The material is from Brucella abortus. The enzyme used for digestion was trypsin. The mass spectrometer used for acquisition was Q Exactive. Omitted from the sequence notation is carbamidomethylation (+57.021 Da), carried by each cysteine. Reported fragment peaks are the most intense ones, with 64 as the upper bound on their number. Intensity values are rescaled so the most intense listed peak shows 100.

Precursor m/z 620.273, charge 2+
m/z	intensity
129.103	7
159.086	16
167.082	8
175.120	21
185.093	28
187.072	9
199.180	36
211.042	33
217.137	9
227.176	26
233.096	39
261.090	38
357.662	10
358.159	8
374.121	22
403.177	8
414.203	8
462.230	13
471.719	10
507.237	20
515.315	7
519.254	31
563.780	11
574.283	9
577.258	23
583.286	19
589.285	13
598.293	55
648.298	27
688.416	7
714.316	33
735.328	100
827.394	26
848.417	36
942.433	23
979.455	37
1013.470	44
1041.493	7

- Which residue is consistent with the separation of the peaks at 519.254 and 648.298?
  Gap of 129.044 observed, consistent with residue mass 129.043 for glutamate (E).

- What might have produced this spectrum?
  EMMLSESQER
Reliability: 99%

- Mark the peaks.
  175.120,y1
233.096,a2
261.090,b2
374.121,b3-18
519.254,y4
648.298,y5
735.328,y6
848.417,y7
979.455,y8

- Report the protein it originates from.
  Phosphoribosylformylglycinamidine synthase subunit PurL (purL, Q57DR8), residues 308 to 317.